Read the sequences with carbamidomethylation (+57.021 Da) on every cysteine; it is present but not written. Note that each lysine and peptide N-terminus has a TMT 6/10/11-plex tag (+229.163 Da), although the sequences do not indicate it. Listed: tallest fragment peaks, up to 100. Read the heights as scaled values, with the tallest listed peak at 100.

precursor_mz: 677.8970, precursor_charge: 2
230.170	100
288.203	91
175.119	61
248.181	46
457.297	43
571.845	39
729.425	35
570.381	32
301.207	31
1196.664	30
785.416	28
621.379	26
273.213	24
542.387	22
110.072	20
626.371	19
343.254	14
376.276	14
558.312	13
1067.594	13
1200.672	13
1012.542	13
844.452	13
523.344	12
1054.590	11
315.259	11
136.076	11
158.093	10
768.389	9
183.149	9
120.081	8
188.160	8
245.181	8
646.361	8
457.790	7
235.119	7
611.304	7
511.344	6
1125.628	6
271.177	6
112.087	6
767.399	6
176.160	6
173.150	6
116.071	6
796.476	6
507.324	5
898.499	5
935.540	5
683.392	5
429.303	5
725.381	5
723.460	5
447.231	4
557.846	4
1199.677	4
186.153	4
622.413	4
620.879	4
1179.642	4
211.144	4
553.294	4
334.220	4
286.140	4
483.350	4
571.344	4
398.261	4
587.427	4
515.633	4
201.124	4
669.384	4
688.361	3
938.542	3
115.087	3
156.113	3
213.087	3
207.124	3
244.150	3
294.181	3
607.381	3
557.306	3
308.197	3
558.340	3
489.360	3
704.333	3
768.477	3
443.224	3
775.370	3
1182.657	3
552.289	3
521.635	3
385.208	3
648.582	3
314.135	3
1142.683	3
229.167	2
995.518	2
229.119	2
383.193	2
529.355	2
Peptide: LNIPPLTSDR
Assignment confidence: near certain
Modifications: only the fixed ones | Elemental formula: C57[13C]4H104N15[15N]O18 | Calculated mass: 1353.7819 Da | Backbone bonds with an ion: 5 of 9 | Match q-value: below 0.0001 | From protein: Ribosome-recycling factor (frr, Q31QY0) | Residues: 97-106 | Precursor neutral mass: 1353.779 Da | Residues the ladder does not order: P5-D9
What each peak is: 112.087 Imm-R-NH3, 158.093 y1-NH3, 175.119 y1, 230.170 whole tag, 308.197 internal IPP, 315.259 a1, 343.254 b1, 429.303 a2, 457.297 b2, 542.387 a3, 570.381 b3, 611.304 internal PPLTSD, 669.384 precursor-NH3²⁺, 688.361 y6, 767.399 y7-H2O, 768.389 y7-NH3, 785.416 y7, 898.499 y8, 995.518 y9-NH3, 1012.542 y9
Likely interfering peptide: KPTEVEVPHSVLPDTVFK/4 at m/z 678.15, with 376.276 y1, 523.344 y2, 622.413 y3, 723.460 y4, 935.540 y6, 1142.683 b6

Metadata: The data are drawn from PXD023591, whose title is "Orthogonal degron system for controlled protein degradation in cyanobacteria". Sample organism: Synechococcus elongatus PCC 7942 = FACHB-805. Experimental condition: strain: PCC 7942; method: TMT labelling, nanoLC-MS/MS Q Exactive HF-X, HCD DDA; mixed conditions: uninduced, 2 h induced, 4 h induced degron system (3 replicates each). Cleaved with trypsin.